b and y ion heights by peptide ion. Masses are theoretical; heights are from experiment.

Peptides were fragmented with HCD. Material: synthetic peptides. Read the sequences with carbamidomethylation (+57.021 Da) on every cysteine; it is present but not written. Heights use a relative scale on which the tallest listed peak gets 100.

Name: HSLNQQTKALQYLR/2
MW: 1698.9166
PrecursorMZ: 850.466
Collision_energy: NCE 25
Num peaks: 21
175.12 30 y1
225.10 45 b2
338.18 16 b3
451.27 15 y3
452.23 15 b4
579.32 12 y4
580.28 21 b5
692.41 17 y5
708.34 16 b6
738.42 60 y12^2
763.45 31 y6
781.94 100 y13^2
891.54 22 y7
937.48 12 b8
992.59 25 y8
1120.65 26 y9
1248.71 28 y10
1249.66 11 b11
1362.75 25 y11
1475.83 18 y12
1562.86 17 y13

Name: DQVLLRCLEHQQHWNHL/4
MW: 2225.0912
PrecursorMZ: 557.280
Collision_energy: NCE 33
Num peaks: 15
132.10 67 y1
244.09 100 b2
269.16 42 y2
343.16 11 b3
353.67 2 y5^2
383.20 13 y3
481.73 5 y7^2
550.26 14 y8^2
553.26 18 y12^3
569.28 9 y4
590.96 32 y13^3
628.65 61 y14^3
661.68 70 y15^3
706.34 9 y5
834.40 5 y6

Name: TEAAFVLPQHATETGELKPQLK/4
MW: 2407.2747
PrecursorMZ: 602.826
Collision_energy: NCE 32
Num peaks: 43
147.11 7 y1
231.10 100 b2
260.20 5 y2
302.13 42 b3
307.21 1 y5^2
363.75 4 y6^2
373.17 9 b4
388.26 1 y3
428.27 1 y7^2
456.78 3 y8^2
484.60 4 y13^3
485.31 47 y4
507.30 7 y9^2
520.24 2 b5
527.29 1 y14^3
559.64 46 y15^3
571.82 1 y10^2
583.30 1 b11^2
597.33 24 y16^3
613.40 8 y5
619.31 1 b6
622.35 2 y11^2
630.35 5 y17^3
657.87 6 y12^2
679.38 9 y18^3
703.06 4 y19^3
726.40 26 y13^2
726.74 3 y20^3
732.39 1 b7
777.38 2 b15^2
790.43 5 y14^2
838.95 80 y15^2
855.53 2 y7
895.49 32 y16^2
912.55 7 y8
945.03 11 y17^2
1013.60 4 y9
1018.56 7 y18^2
1054.08 1 y19^2
1142.64 3 y10
1243.69 5 y11
1314.73 6 y12
1451.79 3 y13

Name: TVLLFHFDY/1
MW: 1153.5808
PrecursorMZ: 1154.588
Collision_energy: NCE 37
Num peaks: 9
182.08 3 y1
201.12 100 b2
297.11 6 y2
314.21 97 b3
427.29 15 b4
574.36 3 b5
581.24 16 y4
711.42 3 b6
973.51 3 b8

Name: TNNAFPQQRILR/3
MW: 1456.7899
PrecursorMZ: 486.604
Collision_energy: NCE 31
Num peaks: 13
175.12 14 y1
216.10 22 b2
288.20 2 y2
330.14 4 b3
343.23 2 y5^2
401.18 2 b4
407.26 3 y6^2
455.78 100 y7^2
529.32 55 y8^2
564.84 46 y9^2
621.86 95 y10^2
678.88 16 y11^2
910.56 3 y7

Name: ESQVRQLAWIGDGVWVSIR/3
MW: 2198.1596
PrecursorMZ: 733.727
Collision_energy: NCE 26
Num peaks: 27
175.12 4 y1
288.20 4 y2
375.24 14 y3
456.75 6 b8^2
474.30 14 y4
549.79 40 b9^2
551.31 3 y10^2
600.31 3 b5
606.33 13 b10^2
634.84 12 b11^2
644.35 7 y11^2
660.38 53 y5
679.86 3 y12^2
692.35 3 b12^2
720.87 4 b13^2
728.37 22 b6
759.45 4 y6
770.40 3 b14^2
816.47 20 y7
841.45 10 b7
912.49 41 b8
931.50 19 y8
988.52 100 y9
1098.57 37 b9
1101.61 17 y10
1211.65 3 b10
1287.68 8 y11

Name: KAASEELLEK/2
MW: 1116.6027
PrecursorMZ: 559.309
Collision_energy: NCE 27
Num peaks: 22
147.11 43 y1
200.14 23 b2
271.18 9 b3
276.16 28 y2
308.65 1 b6^2
358.21 3 b4
365.19 2 b7^2
389.24 14 y3
421.73 1 b8^2
459.74 1 y8^2
487.25 5 b5
495.26 1 y9^2
502.32 13 y4
616.29 11 b6
631.37 9 y5
729.38 17 b7
760.41 8 y6
842.46 25 b8
847.44 25 y7
918.48 77 y8
971.50 28 b9
989.51 100 y9

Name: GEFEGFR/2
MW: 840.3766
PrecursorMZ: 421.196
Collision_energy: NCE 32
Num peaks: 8
175.12 36 y1
187.07 35 b2
322.19 8 y2
328.16 10 y5^2
334.14 6 b3
379.21 84 y3
508.25 62 y4
655.32 100 y5

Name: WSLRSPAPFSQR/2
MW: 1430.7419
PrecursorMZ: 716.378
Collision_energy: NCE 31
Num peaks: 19
175.12 80 y1
274.12 17 b2
303.18 6 y2
390.21 11 y3
448.24 6 b8^2
521.78 6 b9^2
523.28 7 y9^2
543.30 49 b4
579.82 13 y10^2
623.34 7 y11^2
630.34 21 b5
634.33 37 y5
705.37 6 y6
798.43 60 b7
802.42 100 y7
889.45 85 y8
1042.55 20 b9
1129.58 10 b10
1257.64 28 b11

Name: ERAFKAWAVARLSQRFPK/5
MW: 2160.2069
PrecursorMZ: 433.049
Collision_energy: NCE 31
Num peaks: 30
147.11 43 y1
244.17 25 y2
286.15 9 b2
297.16 4 b7^3
316.68 1 b5^2
338.20 7 y5^2
352.20 24 b6^2
357.19 13 b3
381.72 2 y6^2
391.23 3 y3
401.24 9 y10^3
424.92 30 y11^3
438.26 9 y7^2
445.24 5 b7^2
467.27 5 b12^3
486.95 7 y12^3
496.28 7 b13^3
504.26 37 b4
510.63 4 y13^3
551.83 22 y9^2
553.33 5 y14^3
591.00 4 b15^3
601.36 37 y10^2
632.35 26 b5
636.88 100 y11^2
675.39 2 y5
703.39 7 b6
729.92 12 y12^2
765.44 5 y13^2
875.51 3 y7

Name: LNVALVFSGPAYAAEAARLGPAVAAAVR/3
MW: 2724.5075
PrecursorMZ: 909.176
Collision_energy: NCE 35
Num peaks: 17
175.12 22 y1
228.13 47 b2
327.20 27 b3
398.24 22 b4
511.32 13 b5
610.39 7 b6
611.87 5 y13^2
757.46 3 b7
811.48 5 y9
913.01 13 y19^2
941.52 44 y20^2
985.03 48 y21^2
1058.57 100 y22^2
1108.10 51 y23^2
1164.64 22 y24^2
1200.16 21 y25^2
1249.70 5 y26^2

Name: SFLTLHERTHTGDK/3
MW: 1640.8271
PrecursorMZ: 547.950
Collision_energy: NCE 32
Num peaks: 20
147.11 8 y1
235.11 32 b2
262.14 2 y2
319.16 6 y3
348.19 3 b3
407.71 1 y7^2
420.21 10 y4
449.24 2 b4
472.23 5 y8^2
540.76 24 y9^2
557.27 2 y5
597.30 22 y10^2
647.83 67 y11^2
658.32 2 y6
704.37 100 y12^2
748.37 4 b13^2
777.90 7 y13^2
814.42 2 y7
1080.52 5 y9
1193.60 1 y10

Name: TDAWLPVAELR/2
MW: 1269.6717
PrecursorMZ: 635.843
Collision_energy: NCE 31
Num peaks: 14
175.12 2 y1
217.08 13 b2
288.12 17 b3
288.20 4 y2
342.71 4 y6^2
399.25 1 y7^2
417.25 1 y3
474.20 12 b4
488.28 2 y4
587.28 7 b5
684.40 100 y6
797.49 26 y7
983.57 11 y8
1054.60 5 y9

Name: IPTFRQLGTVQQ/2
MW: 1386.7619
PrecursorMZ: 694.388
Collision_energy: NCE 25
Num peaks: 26
147.08 38 y1
211.14 8 b2
275.14 58 y2
312.19 4 b3
374.20 14 y3
459.26 2 b4
475.25 6 y4
507.79 7 b9^2
532.27 15 y5
557.32 14 b10^2
589.32 2 y10^2
615.36 6 b5
621.35 81 b11^2
637.85 85 y11^2
645.36 6 y6
743.42 12 b6
773.42 3 y7
856.50 38 b7
913.53 12 b8
929.52 7 y8
1014.57 32 b9
1076.58 9 y9
1113.64 100 b10
1177.63 24 y10
1241.70 43 b11
1274.69 9 y11